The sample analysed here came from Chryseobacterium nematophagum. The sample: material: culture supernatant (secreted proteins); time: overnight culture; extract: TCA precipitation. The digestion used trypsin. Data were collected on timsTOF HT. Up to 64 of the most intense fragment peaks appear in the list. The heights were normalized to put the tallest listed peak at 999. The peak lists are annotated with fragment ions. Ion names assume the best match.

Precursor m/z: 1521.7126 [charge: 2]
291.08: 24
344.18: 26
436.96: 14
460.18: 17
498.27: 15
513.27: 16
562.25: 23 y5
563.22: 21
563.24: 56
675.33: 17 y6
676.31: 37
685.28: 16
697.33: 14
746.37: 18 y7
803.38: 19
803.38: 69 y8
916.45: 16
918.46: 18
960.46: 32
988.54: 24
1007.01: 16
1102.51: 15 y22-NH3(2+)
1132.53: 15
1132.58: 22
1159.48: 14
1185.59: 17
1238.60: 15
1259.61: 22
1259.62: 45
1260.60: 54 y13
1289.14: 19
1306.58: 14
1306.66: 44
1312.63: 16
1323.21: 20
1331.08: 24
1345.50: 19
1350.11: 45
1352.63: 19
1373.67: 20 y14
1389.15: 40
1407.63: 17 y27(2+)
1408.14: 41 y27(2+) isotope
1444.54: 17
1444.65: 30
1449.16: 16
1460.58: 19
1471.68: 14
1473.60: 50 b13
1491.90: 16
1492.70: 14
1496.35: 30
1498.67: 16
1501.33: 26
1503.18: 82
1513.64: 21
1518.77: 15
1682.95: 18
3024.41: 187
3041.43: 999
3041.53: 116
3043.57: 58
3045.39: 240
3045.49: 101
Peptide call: DLLSTYEYDGDNSPVIQ[Deamidated]GSALGALNGDEK (55%); DLLSTYEYDGDNSPVIQGSALGALNGDEK via the M+1 peak (5%); none of these (40%)